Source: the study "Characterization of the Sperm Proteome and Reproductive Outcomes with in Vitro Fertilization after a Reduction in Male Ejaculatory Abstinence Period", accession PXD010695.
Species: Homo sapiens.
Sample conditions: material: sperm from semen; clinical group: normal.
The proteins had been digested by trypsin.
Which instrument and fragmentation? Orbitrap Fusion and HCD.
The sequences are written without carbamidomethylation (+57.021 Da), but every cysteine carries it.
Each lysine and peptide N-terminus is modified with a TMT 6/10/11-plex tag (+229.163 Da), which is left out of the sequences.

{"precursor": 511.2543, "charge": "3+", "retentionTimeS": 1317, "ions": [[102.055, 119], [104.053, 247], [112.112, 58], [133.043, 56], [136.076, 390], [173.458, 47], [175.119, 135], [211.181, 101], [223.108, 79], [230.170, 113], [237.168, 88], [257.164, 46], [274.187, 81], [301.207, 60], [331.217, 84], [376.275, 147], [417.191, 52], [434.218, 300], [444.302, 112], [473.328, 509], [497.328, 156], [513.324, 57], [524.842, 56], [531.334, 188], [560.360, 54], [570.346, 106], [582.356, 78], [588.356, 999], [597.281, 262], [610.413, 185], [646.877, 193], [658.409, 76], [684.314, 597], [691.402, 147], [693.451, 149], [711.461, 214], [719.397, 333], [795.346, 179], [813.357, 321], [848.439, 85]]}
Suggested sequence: TLSGMESYCVR (confidence 0.99)
Modifications: only the fixed ones
Chemical formula: C61[13C]4H107N16[15N]O21S2
Monoisotopic mass: 1530.7373 Da
Neutral mass: 1530.741 Da
Marked peaks: 588.356 [b4], 684.314 [y5], 136.076 [imm Y], 719.397 [b5], 813.357 [y6], 434.218 [y3], 597.281 [y4], 104.053 [imm M], 531.334 [b3], 795.346 [y6-H2O], 691.402 [a5], 175.119 [y1], 102.055 [imm E], 230.170 [whole tag], 444.302 [b2], 570.346 [b4-H2O], 848.439 [b6], 331.217 [b1], 274.187 [y2], 513.324 [b3-H2O], 133.043 [imm C(cam)], 560.360 [a4], 417.191 [y3-NH3], 257.164 [y2-NH3]
Probable co-eluting peptide: APVLTYGQPK (3+), giving 376.275 [y1], 473.328 [y2], 497.328 [b3], 610.413 [b4], 658.409 [y4], 711.461 [b5]